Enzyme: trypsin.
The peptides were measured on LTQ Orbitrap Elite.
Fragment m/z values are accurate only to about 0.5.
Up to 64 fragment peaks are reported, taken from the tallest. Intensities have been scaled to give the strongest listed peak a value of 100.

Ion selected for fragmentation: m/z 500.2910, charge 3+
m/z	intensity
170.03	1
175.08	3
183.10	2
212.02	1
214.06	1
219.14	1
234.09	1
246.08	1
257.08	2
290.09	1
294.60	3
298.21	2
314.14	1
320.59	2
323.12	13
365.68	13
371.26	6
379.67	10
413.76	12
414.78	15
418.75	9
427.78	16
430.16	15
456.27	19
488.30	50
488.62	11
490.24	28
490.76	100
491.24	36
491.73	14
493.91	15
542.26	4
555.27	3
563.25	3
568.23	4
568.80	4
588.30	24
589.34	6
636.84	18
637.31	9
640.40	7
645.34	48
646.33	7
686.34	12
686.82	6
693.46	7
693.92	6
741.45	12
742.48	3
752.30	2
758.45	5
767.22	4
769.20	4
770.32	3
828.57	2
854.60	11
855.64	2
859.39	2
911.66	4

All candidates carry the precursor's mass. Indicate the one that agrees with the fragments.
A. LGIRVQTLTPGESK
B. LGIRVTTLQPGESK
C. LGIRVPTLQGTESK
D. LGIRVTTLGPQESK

Choose D, LGIRVTTLGPQESK. b and y ions that find a matching peak: 4 for A, 16 for B, 5 for C and 21 for D.

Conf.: 99%
Marked peaks:
ion	m/z
y4	491.24
y5	588.30
y5++	294.60
y6	645.34
y6++	323.12
y7	758.45
y7++	379.67
y8++	430.16
y13++	693.46
b6	640.40
b7	741.45
b8	854.60
b8++	427.78
b9	911.66
b9++	456.27
b11++	568.80
b8-H2O++	418.75
y5 13C	589.34
y6 13C	646.33
b7 13C	742.48
b8 13C	855.64